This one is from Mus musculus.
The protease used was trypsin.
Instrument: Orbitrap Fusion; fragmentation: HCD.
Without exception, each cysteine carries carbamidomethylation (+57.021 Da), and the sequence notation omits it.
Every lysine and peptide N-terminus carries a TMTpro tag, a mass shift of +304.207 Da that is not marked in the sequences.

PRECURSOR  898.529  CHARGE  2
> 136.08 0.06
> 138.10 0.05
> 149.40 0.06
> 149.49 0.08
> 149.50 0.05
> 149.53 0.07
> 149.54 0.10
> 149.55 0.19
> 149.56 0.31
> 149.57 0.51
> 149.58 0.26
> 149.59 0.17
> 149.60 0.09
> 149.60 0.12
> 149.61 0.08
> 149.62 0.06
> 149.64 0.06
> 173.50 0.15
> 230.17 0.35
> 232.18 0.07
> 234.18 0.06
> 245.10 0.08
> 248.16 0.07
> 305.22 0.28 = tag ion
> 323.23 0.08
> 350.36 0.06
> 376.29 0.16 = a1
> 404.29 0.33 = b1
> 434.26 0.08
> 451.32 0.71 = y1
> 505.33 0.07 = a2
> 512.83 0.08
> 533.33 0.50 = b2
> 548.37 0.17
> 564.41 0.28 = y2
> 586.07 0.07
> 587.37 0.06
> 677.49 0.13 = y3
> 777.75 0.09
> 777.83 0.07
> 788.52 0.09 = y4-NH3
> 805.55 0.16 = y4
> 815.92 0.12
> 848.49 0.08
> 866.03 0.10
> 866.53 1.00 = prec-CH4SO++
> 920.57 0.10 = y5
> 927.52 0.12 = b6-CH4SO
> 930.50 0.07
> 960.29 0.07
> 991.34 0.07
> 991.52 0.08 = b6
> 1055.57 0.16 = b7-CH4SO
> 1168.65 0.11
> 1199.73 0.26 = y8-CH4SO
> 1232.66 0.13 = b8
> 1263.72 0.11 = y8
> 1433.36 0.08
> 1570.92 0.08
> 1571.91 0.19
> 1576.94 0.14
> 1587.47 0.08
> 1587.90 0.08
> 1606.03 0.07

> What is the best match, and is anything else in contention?
VEPM(ox)VDQLLK
How sure: 99%

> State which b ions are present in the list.
b1, b2, b6 and b8.